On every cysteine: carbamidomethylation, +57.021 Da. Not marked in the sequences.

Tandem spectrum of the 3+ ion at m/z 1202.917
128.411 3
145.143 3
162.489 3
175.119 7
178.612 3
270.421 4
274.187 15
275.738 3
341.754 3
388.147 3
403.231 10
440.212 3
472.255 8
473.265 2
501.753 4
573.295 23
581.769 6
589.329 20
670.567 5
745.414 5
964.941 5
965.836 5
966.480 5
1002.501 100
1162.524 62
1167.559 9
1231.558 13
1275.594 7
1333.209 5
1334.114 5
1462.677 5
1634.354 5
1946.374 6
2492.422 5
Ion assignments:
175.119	y1
274.187	y2
403.231	y3
589.329	y5
745.414	y7
1002.501	y9
501.753	y9++
1162.524	y10
581.769	y10++
1275.594	y11
966.480	y18++
472.255	b4
573.295	b5
1231.558	b11
Peptide call: RLSDTPANQM[Oxidation]TPSIFAQATVDALCPCGVSVEVR - 90%
Formula: C151H248N44O52S3 | Theoretical neutral mass: 3605.7276 Da | Share of listed intensity explained: 77% | Backbone bonds with an ion: 12 of 32 | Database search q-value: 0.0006 | Source protein: Cytosol aminopeptidase (S-Lap8, Q7K5K9) | Protein's organism: Drosophila melanogaster | Neutral mass: 3605.729 Da

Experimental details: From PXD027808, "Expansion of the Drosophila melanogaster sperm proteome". Species of origin: Drosophila melanogaster. Experimental condition: strain: w1118; material: sperm from seminal vesicles; time: 7 days old; medium: cornmeal medium. Peptides were generated by digestion with trypsin. The measurements were made on Q Exactive.